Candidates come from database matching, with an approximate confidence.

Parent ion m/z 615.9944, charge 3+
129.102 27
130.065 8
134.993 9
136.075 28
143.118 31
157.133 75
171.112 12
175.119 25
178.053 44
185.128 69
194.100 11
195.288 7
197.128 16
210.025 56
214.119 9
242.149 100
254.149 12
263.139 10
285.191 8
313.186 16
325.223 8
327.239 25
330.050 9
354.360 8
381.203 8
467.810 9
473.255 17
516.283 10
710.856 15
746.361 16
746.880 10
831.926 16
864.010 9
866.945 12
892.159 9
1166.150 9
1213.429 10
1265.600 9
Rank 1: LAGLAAAADVMREMGLTR
Confidence: strong, 90%
Modifications: none
Calculated mass: 1844.9601 Da
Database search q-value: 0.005
Protein match: Uncharacterized protein (LtaPh_0302100, A0A640K950)
Location: 370-387
Organism: Leishmania tarentolae
Fragment annotation:
b3: 242.15
a2: 157.13
b2: 185.13
y1: 175.12
int. AGLA: 313.19
y13(2+): 710.86
y17(2+): 866.95
int. AAA: 214.12

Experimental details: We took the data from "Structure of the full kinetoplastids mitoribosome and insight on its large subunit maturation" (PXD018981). Species listed for the study: Leishmania tarentolae and Trypanosoma cruzi cruzi. Cleavage enzyme: trypsin. The instrument used was Q Exactive.